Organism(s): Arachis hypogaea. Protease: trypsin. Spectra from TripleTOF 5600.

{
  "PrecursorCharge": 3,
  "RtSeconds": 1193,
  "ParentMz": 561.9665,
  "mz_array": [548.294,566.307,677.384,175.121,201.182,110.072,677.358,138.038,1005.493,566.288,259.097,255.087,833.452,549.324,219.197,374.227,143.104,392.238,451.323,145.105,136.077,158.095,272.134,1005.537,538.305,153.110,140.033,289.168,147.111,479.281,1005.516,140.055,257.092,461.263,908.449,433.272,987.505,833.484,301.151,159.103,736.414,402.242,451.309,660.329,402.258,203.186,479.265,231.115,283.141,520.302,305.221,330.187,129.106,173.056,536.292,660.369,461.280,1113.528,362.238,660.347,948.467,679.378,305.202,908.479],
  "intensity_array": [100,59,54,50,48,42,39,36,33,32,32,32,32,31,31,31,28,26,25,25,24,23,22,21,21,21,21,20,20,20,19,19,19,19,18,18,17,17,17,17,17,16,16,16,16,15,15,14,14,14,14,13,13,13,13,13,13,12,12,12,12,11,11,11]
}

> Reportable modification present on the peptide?
Yes, specifically an iTRAQ 8-plex tag on the N-terminus and deamidation on N6.

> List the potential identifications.
(+304.21)-SSSIGN(+0.98)GVQFLNR
Estimated confidence: probable, 95%

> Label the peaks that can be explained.
158.095 = y1-17, 175.121 = y1, 272.134 = y2-17, 392.238 = b1, 402.242 = y3, 461.263 = b2-18, 479.281 = b2, 538.305 = a3, 548.294 = b3-18, 549.324 = y4, 566.307 = b3, 660.347 = y5-17, 677.384 = y5, 736.414 = b5, 833.452 = y7, 908.449 = b7, 1005.516 = y9

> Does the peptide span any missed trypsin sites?
No.

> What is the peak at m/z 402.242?
Peak m/z 402.242 -> y3: the last 3 residues (LNR), charge 1+.